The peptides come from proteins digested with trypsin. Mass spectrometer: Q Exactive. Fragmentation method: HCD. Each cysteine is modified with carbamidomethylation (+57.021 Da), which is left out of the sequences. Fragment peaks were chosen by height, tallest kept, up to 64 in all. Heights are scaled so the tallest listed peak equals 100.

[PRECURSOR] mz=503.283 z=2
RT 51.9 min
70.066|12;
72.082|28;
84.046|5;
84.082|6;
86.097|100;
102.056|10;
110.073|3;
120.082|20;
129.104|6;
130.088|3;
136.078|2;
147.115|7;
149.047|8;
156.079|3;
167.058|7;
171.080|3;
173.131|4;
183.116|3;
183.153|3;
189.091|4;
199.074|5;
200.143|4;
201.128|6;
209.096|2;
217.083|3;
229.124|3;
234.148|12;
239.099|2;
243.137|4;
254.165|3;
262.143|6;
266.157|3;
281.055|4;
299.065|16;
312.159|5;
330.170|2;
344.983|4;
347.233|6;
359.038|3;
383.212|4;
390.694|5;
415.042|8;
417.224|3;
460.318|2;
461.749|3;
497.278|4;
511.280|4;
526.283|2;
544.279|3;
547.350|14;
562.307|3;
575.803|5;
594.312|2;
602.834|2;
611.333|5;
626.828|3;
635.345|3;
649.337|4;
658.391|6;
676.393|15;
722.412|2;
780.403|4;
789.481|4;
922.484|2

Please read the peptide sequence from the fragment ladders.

The neutral mass of the precursor (m/z 503.283, 2+) is 1004.551 Da.

y series, C-terminal residue first, counted from water plus a proton (19.018):
y1 147.115: +128.097 = K
y2 234.148: +87.033 = S
y3 347.233: +113.085 = L/I
y4 460.318: +113.085 = L/I
y5 547.350: +87.032 = S
y6 676.393: +129.043 = E
y7 789.481: +113.088 = L/I
Between the last y ion and the whole peptide (MH+): 216.08 = perhaps D + T, or E + S (order unknown)

b ions read from the N-terminal end; the starting point is a proton (1.007):
b2 217.083: +216.076 = perhaps D + T, or E + S (order unknown)
b3 330.170: +113.087 = L/I

From these steps alone: {216.076}LESLLSK. Read L as L or I.

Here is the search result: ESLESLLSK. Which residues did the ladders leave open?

ES weighs 216.075, for the gap of 216.076.
Whole peptide: calculated 1004.539 Da, measured 1004.551.

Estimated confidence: 99%
Peaks accounted for:
* 147.12 = y1
* 234.15 = y2
* 347.23 = y3
* 460.32 = y4
* 547.35 = y5
* 676.39 = y6
* 789.48 = y7
* 217.08 = b2
* 330.17 = b3
* 129.10 = y1-H2O
* 130.09 = y1-NH3
* 658.39 = y6-H2O
* 199.07 = b2-H2O
* 312.16 = b3-H2O
* 102.06 = a1
* 189.09 = a2
* 173.13 = int. SL-CO
* 183.12 = int. SL-H2O
* 201.13 = int. SL
* 243.14 = int. LE
* 84.05 = imm. E-H2O
* 84.08 = imm. K-NH3
* 86.10 = imm. L/I